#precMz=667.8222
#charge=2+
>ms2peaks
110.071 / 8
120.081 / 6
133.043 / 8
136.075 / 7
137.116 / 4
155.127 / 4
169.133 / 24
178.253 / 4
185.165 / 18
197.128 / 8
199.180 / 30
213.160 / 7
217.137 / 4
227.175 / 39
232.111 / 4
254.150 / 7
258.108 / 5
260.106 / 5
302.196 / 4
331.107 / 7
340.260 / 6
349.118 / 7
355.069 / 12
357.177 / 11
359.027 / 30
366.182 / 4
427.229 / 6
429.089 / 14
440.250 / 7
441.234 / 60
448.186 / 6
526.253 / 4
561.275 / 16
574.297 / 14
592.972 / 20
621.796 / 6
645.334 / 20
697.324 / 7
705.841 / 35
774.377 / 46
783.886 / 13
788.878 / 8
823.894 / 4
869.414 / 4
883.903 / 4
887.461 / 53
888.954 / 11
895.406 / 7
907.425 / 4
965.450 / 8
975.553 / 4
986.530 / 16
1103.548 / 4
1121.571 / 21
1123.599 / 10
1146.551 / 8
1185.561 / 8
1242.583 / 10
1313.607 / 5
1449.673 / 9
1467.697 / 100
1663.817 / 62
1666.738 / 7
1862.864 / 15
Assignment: STC(cam)VLEAFGNAR(+10)
Probability: 0.99
PTMs: carbamidomethylation on C3 and a heavy SILAC label on R12; Calculated mass: 1333.6324 Da; Matched intensity: 23%; Cleavages seen: 7 of 11; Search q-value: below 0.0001; Precursor neutral mass: 1333.630 Da; Order taken from the database: S1-T2, G9-R12
What each peak is:
120.081  F immonium
133.043  C(cam) immonium
331.107  b3-18
349.118  b3
427.229  y4
448.186  b4
561.275  b5
574.297  y5
645.334  y6
774.377  y7
887.461  y8
986.530  y9
1146.551  y10

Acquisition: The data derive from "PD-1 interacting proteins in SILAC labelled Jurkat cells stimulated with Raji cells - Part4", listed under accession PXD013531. Organism(s): Homo sapiens. Sample conditions: strain: Jurkat T cells with heavy-labelled Raji B cells; material: PD-1-OST affinity-purified complexes from cell lysate; extract: Strep-Tactin affinity purification. Proteins were cut into peptides with trypsin. Measured on Orbitrap Fusion Lumos. Note that fragments of known charge are reported as if singly charged.